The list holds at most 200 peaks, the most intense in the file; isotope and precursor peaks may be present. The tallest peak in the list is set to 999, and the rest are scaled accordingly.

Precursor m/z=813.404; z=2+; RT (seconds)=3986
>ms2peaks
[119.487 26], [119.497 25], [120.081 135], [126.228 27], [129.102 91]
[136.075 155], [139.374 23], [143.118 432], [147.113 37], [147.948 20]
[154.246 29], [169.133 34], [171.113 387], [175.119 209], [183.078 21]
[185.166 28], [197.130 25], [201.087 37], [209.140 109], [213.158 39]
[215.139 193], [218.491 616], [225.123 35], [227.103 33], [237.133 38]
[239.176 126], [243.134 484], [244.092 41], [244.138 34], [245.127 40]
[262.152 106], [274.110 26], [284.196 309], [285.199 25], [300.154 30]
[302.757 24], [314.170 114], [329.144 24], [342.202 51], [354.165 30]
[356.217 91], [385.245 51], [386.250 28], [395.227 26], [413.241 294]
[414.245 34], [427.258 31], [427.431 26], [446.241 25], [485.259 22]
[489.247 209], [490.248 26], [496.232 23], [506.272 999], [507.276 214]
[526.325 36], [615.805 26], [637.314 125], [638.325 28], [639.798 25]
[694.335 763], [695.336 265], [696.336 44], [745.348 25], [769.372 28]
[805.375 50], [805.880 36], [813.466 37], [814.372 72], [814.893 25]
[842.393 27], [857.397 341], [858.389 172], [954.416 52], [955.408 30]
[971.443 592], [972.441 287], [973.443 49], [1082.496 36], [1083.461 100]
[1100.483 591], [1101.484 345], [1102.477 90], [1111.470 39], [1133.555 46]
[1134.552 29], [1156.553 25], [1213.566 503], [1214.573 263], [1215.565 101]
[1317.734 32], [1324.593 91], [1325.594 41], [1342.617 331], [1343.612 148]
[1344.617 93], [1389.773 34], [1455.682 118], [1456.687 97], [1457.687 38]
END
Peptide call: AVIELENYGMPFSR, 0.99
Modified residues: none
Calculated monoisotopic mass: 1624.7919 Da
Cleavages seen: 11 of 13
Source protein: Succinate dehydrogenase [ubiquinone] flavoprotein subunit, mitochondrial (SdhA, Q94523)
Residues: 146-159
Fragment assignments: {"175.119": "y1+", "262.152": "y2+", "506.272": "y4+", "637.314": "y5+", "694.335": "y6+", "857.397": "y7+", "971.443": "y8+", "1100.483": "y9+", "1213.566": "y10+", "1342.617": "y11+", "1455.682": "y12+", "171.113": "b2+", "284.196": "b3+", "413.241": "b4+", "526.325": "b5+", "245.127": "y2-NH3+", "489.247": "y4-NH3+", "954.416": "y8-NH3+", "1083.461": "y9-NH3+", "1324.593": "y11-H2O+", "769.372": "y13-NH3++", "395.227": "b4-H2O+", "143.118": "a2+", "385.245": "a4+", "185.166": "int VI-CO", "213.158": "int VI", "215.139": "int IE-CO", "225.123": "int IE-H2O", "243.134": "int IE", "244.092": "int EN", "342.202": "int VIE", "356.217": "int IEL", "485.259": "int IELE", "120.081": "F immonium", "136.075": "Y immonium", "244.138": "int IE 13C", "285.199": "b3+ 13C", "386.250": "a4+ 13C", "414.245": "b4+ 13C", "490.248": "y4-NH3+ 13C", "507.276": "y4+ 13C", "695.336": "y6+ 13C", "696.336": "y6+ 13C2", "972.441": "y8+ 13C", "973.443": "y8+ 13C2", "1101.484": "y9+ 13C", "1214.573": "y10+ 13C", "1325.594": "y11-H2O+ 13C", "1343.612": "y11+ 13C", "1344.617": "y11+ 13C2", "1456.687": "y12+ 13C", "1457.687": "y12+ 13C2"}

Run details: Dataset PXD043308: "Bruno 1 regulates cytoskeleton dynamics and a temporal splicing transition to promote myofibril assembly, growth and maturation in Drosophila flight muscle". The biological source of the sample is Drosophila melanogaster. The sample: material: flight muscle. Protease: trypsin. The peptide ions were fragmented by HCD; the mass spectrometer was Q Exactive HF.